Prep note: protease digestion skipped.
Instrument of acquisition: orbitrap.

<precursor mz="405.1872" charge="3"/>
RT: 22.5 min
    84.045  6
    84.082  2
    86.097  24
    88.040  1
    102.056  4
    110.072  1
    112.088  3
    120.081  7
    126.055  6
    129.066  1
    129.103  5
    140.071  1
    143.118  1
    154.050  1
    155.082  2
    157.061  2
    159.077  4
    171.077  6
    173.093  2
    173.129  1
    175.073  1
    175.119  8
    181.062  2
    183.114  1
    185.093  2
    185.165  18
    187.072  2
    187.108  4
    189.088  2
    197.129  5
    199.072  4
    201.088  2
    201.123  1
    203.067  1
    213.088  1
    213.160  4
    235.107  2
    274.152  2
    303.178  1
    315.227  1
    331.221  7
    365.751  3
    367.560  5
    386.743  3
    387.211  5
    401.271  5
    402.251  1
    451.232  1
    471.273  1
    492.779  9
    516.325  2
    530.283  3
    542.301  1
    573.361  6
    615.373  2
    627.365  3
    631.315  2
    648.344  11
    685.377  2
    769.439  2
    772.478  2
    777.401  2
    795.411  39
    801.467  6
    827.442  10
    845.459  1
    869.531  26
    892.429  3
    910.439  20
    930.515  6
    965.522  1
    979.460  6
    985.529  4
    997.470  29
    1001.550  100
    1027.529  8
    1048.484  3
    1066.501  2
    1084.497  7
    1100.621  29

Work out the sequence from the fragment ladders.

Precursor record: m/z 405.1872 | charge 3+ | neutral mass 1212.540 Da.

The y series is read from the C-terminus and starts from water plus a proton (19.018):
y1 175.119: +156.101 = R
y2 331.221: +156.102 = R
y? 648.344: +317.123 = a gap (could be M + W, in either order)
y? 795.411: +147.067 = F
y? 910.439: +115.028 = D
y? 997.470: +87.031 = S
y? 1084.497: +87.027 = S
Between the last y ion and the whole peptide (MH+): 129.05 = E

Partial sequence: ESSDF(317.123 Da)RR.

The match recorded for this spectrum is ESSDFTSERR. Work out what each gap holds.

317.123 Da is TSE, whose residues add up to 317.122.
The peptide's calculated mass is 1212.537 Da.

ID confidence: secure, 99%
Assignments: imm E-H2O = 84.05 | imm D = 88.04 | a1 = 102.06 | imm R-NH3 = 112.09 | imm F = 120.08 | y1 = 175.12 | a2 = 189.09 | b2-H2O = 199.07 | y4++ = 274.15 | y2 = 331.22 | y5-NH3 = 631.32 | y5 = 648.34 | y6-H2O = 777.40 | y6 = 795.41 | y7-H2O = 892.43 | y7 = 910.44 | y8-H2O = 979.46 | y8 = 997.47 | y9-H2O = 1066.50 | y9 = 1084.50